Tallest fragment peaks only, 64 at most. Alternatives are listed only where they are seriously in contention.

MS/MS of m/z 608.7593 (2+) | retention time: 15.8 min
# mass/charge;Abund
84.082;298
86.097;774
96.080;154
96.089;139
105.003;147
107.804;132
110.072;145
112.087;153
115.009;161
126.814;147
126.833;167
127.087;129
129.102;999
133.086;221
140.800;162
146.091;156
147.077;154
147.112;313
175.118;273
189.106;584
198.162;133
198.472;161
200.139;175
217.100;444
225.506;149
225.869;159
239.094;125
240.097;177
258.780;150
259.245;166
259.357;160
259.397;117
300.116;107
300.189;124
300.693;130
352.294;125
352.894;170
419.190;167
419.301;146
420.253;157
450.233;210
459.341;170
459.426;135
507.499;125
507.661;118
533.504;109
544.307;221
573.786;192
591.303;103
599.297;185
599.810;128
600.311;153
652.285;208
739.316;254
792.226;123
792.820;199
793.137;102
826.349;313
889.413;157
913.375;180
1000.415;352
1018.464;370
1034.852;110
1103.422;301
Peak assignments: 86.097 is imm L/I, 112.087 is imm R-NH3, 175.118 is y_1, 189.106 is a_2, 217.100 is b_2, 450.233 is y_4, 652.285 is y_6, 739.316 is y_7, 826.349 is y_8, 913.375 is y_9, 1000.415 is y_10, 1103.422 is y_11
Ranked matches:
1. LCSSSSSDTSSR [0.99]
Modified residues: none | Molecular formula: C44H77N15O23S | Mass error: +0.2 ppm | Intensity explained: 31% | Cleavages seen: 8 of 11 | Precursor neutral mass: 1215.504 Da | Order not fixed by the main ion series: S7-D8, T9-S11

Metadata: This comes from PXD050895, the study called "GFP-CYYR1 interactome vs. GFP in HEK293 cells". The origin of the sample is Homo sapiens. Sample conditions: strain: HEK293; material: cell lysate; extract: GFP-Trap affinity pull-down. Protease: trypsin. Acquisition: HCD on Q Exactive HF-X.